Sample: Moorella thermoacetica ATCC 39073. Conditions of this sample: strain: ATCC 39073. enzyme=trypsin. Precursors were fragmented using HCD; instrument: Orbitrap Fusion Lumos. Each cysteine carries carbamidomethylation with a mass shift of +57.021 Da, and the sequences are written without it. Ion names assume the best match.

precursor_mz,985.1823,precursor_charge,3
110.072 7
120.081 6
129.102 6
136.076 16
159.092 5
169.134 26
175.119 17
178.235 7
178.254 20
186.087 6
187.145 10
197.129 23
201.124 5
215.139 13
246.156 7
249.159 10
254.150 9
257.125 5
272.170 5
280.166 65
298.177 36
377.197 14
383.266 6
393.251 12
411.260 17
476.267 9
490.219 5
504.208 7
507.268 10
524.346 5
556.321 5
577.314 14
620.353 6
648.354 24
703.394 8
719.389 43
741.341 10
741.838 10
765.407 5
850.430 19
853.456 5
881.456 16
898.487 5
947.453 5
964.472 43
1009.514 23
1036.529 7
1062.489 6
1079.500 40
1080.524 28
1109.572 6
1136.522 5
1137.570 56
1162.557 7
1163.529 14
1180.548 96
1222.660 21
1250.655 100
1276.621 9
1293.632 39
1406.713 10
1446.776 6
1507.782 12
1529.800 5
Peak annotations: 110.072 imm H; 159.092 imm W; 175.119 y1; 187.145 a2; 197.129 b2-18; 201.124 internal-VT; 215.139 b2; 246.156 y2; 257.125 internal-QAG; 298.177 b3-18; 377.197 y3; 411.260 internal-IPVT; 476.267 y4; 524.346 internal-PVTLI; 577.314 y5; 648.354 y6; 719.389 y7; 765.407 b14-18(2+); 850.430 y8; 853.456 a7; 881.456 b7; 947.453 y9-17; 964.472 y9; 1009.514 b8; 1079.500 y10; 1109.572 b20-17(2+); 1137.570 b10; 1163.529 y11-17; 1180.548 y11; 1222.660 a11; 1250.655 b11; 1293.632 y12; 1406.713 y13; 1446.776 b13
Suggested sequence: LTTWELHQAGIPVTLITDNMAATVMAR (99%)
Elemental formula: C130H213N35O39S2 | Precursor error: +1.7 ppm | Bonds covered: 19 of 26 | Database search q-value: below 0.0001 | Order not fixed by the main ion series: L1-T2, T3-H7, A9-G10, P12-V13